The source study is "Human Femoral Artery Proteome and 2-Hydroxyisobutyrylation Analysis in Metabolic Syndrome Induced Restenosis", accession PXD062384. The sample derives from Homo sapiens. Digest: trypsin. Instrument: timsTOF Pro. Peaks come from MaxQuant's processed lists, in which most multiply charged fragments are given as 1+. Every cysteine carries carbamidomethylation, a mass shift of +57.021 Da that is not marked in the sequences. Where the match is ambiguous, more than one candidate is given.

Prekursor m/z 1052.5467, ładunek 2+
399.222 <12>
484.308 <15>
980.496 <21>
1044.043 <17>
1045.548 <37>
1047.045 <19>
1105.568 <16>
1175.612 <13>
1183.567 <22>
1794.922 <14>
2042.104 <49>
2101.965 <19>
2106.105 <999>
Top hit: ELYERPPHLFAIADAAYK
Estimated confidence: possible, 60%
Precursor neutral mass: 2103.079 Da
Annotated peaks:
1794.922: b16
1044.043: precursor-NH3^2